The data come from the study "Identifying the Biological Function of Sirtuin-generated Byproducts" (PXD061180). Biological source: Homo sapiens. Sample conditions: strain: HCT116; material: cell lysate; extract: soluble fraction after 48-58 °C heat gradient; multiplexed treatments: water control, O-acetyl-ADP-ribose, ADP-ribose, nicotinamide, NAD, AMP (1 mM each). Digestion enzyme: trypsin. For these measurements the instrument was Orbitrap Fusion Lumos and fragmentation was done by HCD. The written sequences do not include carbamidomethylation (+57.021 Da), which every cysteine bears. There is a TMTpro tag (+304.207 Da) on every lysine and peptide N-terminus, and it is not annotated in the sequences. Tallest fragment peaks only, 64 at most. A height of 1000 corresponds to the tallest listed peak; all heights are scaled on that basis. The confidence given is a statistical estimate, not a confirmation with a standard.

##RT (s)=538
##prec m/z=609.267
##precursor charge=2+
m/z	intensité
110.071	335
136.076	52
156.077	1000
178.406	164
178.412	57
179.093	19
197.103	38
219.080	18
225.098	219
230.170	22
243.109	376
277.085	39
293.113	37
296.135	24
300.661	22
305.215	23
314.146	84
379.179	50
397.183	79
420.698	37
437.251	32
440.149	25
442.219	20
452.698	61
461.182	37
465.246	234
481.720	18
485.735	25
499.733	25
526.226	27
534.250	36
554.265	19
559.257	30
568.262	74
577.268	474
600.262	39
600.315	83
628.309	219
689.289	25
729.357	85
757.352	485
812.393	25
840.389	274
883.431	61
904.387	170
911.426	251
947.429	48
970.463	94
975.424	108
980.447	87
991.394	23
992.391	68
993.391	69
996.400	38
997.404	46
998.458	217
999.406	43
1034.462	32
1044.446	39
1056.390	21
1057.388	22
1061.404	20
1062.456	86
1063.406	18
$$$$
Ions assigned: 156.077 y1 | 243.109 y2 | 314.146 y3 | 461.182 y4 | 465.246 b1 | 628.309 b2 | 757.352 b3 | 904.387 b4 | 975.424 b5 | 1062.456 b6 | 225.098 y2-H2O | 296.135 y3-H2O | 397.183 y4-CH4SO | 526.226 y5-CH4SO | 689.289 y6-CH4SO | 840.389 b4-CH4SO | 911.426 b5-CH4SO | 998.458 b6-CH4SO | 1044.446 b6-H2O | 437.251 a1 | 600.315 a2 | 729.357 a3 | 947.429 a5 | 1034.462 a6 | 577.268 prec-CH4SO 2+ | 600.262 prec-H2O 2+ | 219.080 M(+15.99)A internal | 277.085 EM(+15.99) internal | 293.113 YE internal | 440.149 YEM(+15.99) internal | 110.071 immonium H | 136.076 immonium Y | 305.215 tag ion
Suggested sequence: CYEM(+15.99)ASH 99%
PTMs: oxidation on M4; Chemical formula: C44[13C]7H77N11[15N]2O17S2; Calculated monoisotopic mass: 1216.5177 Da; Explained intensity: 80%; Bond coverage: 6 of 6; Protein match: Profilin-1 (PFN1, P07737); Location: 128-134